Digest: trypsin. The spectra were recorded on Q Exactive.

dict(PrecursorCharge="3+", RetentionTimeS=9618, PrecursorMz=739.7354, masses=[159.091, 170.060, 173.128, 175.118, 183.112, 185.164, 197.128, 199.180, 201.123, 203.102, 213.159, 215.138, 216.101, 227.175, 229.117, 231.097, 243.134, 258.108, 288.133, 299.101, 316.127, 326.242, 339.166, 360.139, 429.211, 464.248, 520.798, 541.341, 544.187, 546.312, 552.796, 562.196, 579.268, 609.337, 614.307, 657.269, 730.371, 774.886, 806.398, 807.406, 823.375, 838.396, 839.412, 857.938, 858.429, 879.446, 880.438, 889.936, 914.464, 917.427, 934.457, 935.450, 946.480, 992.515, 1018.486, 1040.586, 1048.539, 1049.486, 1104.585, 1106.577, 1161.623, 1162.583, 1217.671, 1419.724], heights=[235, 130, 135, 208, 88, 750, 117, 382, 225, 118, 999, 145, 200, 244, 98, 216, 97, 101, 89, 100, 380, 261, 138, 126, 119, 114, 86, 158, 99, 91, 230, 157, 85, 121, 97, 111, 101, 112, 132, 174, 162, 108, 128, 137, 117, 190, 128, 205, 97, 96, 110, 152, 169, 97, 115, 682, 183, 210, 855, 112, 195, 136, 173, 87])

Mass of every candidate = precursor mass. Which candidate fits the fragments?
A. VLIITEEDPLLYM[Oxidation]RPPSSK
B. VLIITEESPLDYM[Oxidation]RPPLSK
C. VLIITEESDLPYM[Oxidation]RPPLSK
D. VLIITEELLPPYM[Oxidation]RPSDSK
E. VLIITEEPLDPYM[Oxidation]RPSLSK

C
Matches (b and y ions) = 8 for A, 9 for B, 13 for C, 8 for D and 8 for E.

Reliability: very strong
Peak identities: 185.164 a2, 213.159 b2, 326.242 b3, 360.139 TEE internal, 520.798 y9-CH4SO^2, 541.341 y5, 552.796 y9^2, 609.337 y10^2, 774.886 y13^2, 807.406 y14-CH4SO^2, 839.412 y14^2, 857.938 y15-CH4SO^2, 889.936 y15^2, 946.480 y16^2, 992.515 b17^2, 1040.586 y9-CH4SO, 1104.585 y9, 1217.671 y10, 1419.724 y12